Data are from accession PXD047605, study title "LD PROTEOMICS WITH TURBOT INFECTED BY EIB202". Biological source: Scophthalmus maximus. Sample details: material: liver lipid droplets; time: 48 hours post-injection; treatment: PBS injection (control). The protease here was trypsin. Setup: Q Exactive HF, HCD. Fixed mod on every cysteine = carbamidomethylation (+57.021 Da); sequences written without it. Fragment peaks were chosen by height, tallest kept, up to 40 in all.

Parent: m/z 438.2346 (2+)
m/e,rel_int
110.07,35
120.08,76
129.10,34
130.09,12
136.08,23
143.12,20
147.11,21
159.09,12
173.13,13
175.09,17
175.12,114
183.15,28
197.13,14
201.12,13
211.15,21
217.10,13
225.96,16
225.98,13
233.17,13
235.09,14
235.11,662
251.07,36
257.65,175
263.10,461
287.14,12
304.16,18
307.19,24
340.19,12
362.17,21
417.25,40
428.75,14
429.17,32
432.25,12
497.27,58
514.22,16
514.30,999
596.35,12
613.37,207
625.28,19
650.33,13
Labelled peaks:
175.12,y1 +R
304.16,y2 +E
417.25,y3 +L
514.30,y4 +P
257.65,y4^2
613.37,y5 +V
307.19,y5^2
263.10,b2 +DF
362.17,b3 +V
287.14,y2-17
497.27,y4-17
596.35,y5-17
235.11,a2
183.15,int(PL-28)
197.13,int(VP)
211.15,int(PL)
340.19,int(PLE)
120.08,imm. F
Ranking: {"DFVPLER": 0.99}
PTMs: none
Theoretical neutral mass: 874.4549 Da
Precursor error: -0.3 ppm
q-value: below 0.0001